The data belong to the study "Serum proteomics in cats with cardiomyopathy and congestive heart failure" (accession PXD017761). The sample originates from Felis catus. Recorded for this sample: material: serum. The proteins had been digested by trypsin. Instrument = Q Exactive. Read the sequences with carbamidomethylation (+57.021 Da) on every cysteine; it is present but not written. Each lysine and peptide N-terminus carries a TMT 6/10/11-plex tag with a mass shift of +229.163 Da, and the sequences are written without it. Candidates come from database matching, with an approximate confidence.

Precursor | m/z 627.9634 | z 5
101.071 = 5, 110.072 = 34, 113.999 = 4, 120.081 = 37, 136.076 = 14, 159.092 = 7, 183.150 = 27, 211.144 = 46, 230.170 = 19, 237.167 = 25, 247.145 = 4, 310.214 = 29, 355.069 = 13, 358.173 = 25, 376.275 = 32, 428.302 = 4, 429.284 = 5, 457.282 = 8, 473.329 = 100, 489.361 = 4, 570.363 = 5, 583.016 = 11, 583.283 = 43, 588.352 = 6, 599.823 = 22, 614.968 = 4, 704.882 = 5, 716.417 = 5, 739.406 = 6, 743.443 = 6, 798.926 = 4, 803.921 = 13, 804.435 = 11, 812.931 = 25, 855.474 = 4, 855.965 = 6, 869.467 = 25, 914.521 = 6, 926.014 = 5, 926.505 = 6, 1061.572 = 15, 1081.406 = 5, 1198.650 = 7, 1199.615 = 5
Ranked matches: {"VVSLDGNFHPLSELIPLVFIQDPK": "confident"}
Elemental formula: C142[13C]8H237N31[15N]2O39 | Theoretical neutral mass: 3134.7786 Da | Mass error: +0.7 ppm | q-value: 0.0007 | Species: Felis catus | Measured neutral mass: 3134.781 Da
Peak assignments: 101.071 (imm. Q), 110.072 (imm. H), 120.081 (imm. F), 183.150 (int PL-CO), 211.144 (int PL), 230.170 (intact tag), 237.167 (y(2)++), 247.145 (int VF), 310.214 (int PLV), 376.275 (y(1)), 428.302 (b(2)), 457.282 (int PLVF), 473.329 (y(2)), 570.363 (int PLVFI), 588.352 (y(3)), 599.823 (b(9)++), 704.882 (b(11)++), 716.417 (y(4)), 739.406 (b(12)-H2O++), 743.443 (b(5)), 803.921 (b(13)-H2O++), 812.931 (b(13)++), 869.467 (b(14)++), 914.521 (b(7)), 926.014 (b(15)++), 1061.572 (b(8)), 1198.650 (b(9))